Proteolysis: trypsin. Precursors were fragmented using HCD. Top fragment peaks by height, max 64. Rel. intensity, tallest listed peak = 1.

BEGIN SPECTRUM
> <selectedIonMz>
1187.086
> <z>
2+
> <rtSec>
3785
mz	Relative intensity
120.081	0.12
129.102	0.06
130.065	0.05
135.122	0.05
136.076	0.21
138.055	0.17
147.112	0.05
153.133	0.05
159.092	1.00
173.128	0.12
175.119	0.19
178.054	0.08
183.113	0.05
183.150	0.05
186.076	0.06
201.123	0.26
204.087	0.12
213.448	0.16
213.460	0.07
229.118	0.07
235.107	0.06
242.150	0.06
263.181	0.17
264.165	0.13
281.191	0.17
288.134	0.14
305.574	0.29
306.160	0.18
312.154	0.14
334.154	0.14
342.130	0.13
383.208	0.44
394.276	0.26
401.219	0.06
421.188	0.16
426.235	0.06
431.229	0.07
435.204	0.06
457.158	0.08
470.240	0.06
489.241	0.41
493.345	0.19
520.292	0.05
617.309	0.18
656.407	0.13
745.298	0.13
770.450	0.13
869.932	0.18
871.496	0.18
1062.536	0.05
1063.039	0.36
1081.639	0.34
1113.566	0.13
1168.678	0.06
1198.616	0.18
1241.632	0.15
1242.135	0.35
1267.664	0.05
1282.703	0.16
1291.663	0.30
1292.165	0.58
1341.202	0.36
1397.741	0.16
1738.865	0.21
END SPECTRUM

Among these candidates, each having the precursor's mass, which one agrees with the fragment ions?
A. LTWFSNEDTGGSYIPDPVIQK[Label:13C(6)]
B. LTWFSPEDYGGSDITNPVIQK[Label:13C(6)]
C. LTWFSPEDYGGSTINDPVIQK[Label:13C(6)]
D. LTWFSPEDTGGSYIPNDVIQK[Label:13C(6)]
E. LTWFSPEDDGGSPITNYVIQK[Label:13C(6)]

(E)
The b and y ion matches total 7 for A, 8 for B, 8 for C, 8 for D and 14 for E.

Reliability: 0.99
Identified fragments: 153.13: y1; 281.19: y2; 394.28: y3; 493.35: y4; 656.41: y5; 770.45: y6; 871.50: y7; 1081.64: y9; 1168.68: y10; 1282.70: y12; 1397.74: y13; 1738.87: y16; 869.93: y16²⁺; 401.22: b3; 135.12: y1-H2O; 263.18: y2-H2O; 264.17: y2-NH3; 383.21: b3-H2O; 617.31: b5-H2O; 235.11: FS internal; 242.15: IQ internal; 288.13: TW internal; 306.16: WF-CO internal; 334.15: WF internal; 342.13: PED internal; 421.19: WFS internal; 426.24: PITN internal; 435.20: TWF internal; 457.16: PEDD internal; 120.08: imm F; 136.08: imm Y; 159.09: imm W